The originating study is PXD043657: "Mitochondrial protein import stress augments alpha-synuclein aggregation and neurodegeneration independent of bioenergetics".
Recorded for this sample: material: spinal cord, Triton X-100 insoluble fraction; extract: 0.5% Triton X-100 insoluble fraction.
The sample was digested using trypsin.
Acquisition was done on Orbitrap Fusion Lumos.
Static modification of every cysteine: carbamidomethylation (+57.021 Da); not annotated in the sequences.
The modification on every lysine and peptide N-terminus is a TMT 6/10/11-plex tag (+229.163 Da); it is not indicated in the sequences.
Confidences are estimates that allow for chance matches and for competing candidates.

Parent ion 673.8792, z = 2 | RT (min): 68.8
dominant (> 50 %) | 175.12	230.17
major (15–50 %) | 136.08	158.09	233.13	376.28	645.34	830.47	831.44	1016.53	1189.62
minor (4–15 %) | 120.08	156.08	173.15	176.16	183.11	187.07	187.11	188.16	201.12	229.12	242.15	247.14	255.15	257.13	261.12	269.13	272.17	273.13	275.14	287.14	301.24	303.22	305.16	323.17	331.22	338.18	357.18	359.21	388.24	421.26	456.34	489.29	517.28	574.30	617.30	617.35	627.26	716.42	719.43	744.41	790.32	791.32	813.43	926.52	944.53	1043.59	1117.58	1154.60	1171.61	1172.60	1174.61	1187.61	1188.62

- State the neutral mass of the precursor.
  Using (m/z − 1.00728) × 2, the mass is 1345.744 Da.

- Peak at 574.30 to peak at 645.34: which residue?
  Taking the difference yields 71.04, in agreement with alanine (A), residue mass 71.04.

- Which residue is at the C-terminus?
  R = arginine.

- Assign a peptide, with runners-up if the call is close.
  TGEGAVSLVER 99%

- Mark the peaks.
  y(1)-NH3 158.09, y(1) 175.12, intact tag 230.17, y(2)-NH3 287.14, a(1) 303.22, b(1) 331.22, internal-EGAV 357.18, b(2) 388.24, a(3) 489.29, b(3) 517.28, b(4) 574.30, a(5) 617.35, b(5) 645.34, a(6) 716.42, b(6) 744.41, b(7)-H2O 813.43, y(8) 830.47, b(7) 831.44, b(8)-H2O 926.52, b(8) 944.53, y(10) 1016.53, b(9) 1043.59

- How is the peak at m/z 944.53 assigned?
  Assignment for m/z 944.53: b(8), i.e. the first 8 residues (TGEGAVSL), charge 1+.